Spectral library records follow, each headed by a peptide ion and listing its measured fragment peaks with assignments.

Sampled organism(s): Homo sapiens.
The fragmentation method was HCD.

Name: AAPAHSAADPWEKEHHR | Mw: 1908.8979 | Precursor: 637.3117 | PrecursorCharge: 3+
110.072 / 129 imm H
115.088 / 38 a2
120.081 / 17
129.103 / 40
130.065 / 24
141.103 / 21 AP-CO internal
143.447 / 18
159.092 / 26 imm W
169.099 / 24 AP internal
175.120 / 140 y1
225.100 / 25 HS internal
228.663 / 23
240.134 / 52 b3
273.325 / 25
284.011 / 128
284.140 / 40 PW internal
297.032 / 54
317.021 / 26
353.695 / 33 y5++
393.190 / 34 PAHS internal
449.239 / 121 y3
482.202 / 204
496.992 / 53
507.741 / 134
507.973 / 34
511.256 / 39 y7++
511.754 / 52
513.269 / 35
526.998 / 32
527.919 / 31
533.922 / 56
534.252 / 142
550.780 / 36 y8-H2O++
551.272 / 48 y8-NH3++
559.782 / 1000 y8++
583.952 / 66
584.620 / 37
589.953 / 480 y15+++
613.969 / 49
614.294 / 44
631.646 / 49 prec-NH3+++
632.282 / 35
650.292 / 248
706.378 / 99 y5
731.852 / 179 y12++
792.363 / 242 b9
793.380 / 109
800.385 / 54 y13++
817.407 / 29 y6-H2O
835.425 / 65 y6
835.896 / 54 y14++
836.413 / 113
846.914 / 32
884.406 / 40
884.931 / 112
1118.557 / 57 y8
1282.539 / 38
1348.891 / 37
1407.299 / 38
//
Conf.: very strong, 99%

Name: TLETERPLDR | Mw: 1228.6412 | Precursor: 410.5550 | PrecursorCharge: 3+
129.102 / 12
143.118 / 17
169.134 / 11
173.129 / 10
175.119 / 58 y1
187.144 / 461 a2
215.139 / 114 b2
295.012 / 49
305.992 / 25
328.696 / 23 y5++
337.023 / 13
376.872 / 13 y9+++
393.219 / 17 y6++
404.566 / 16
404.884 / 11
436.268 / 15
443.741 / 150 y7++
499.258 / 129 y8-H2O++
500.280 / 32 y4
508.263 / 1000 y8++
536.326 / 36
555.350 / 13
564.805 / 159 y9++
841.403 / 32
//
Conf.: very strong, 99%

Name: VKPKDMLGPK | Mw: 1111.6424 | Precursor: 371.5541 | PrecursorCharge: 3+
102.145 / 12
106.187 / 12
120.081 / 19
127.086 / 26 GP-CO internal
129.102 / 1000 y1-H2O
130.087 / 16 y1-NH3
132.102 / 23
133.563 / 13
135.482 / 13
145.858 / 11
147.113 / 38 y1
155.081 / 19 GP internal
158.596 / 11
172.748 / 14
204.720 / 10
226.155 / 95 y2-H2O
227.162 / 12 b4++
228.172 / 20 b2
244.166 / 80 y2
276.653 / 11
283.693 / 23
289.321 / 11
292.699 / 17
301.187 / 164 y3
306.695 / 33
315.161 / 18
340.236 / 14
341.182 / 33 PKD internal
363.240 / 32
394.722 / 38 y7++
396.229 / 17
414.272 / 69 y4
425.733 / 15
443.247 / 354 y8++
472.215 / 15
498.779 / 27 y9-NH3++
507.295 / 75 y9++
513.318 / 20
514.236 / 22
545.316 / 42 y5
557.300 / 19
585.305 / 20 PKDML internal
594.027 / 12
599.163 / 13
610.338 / 12
612.382 / 19
642.329 / 38 y6-H2O
644.130 / 14
660.339 / 210 y6
684.548 / 11
736.505 / 15
742.171 / 16
770.425 / 28 y7-H2O
788.432 / 220 y7
885.485 / 57 y8
890.300 / 12
898.750 / 12
972.844 / 13
976.507 / 12
982.210 / 11
1046.928 / 18
//
Conf.: very strong, 99%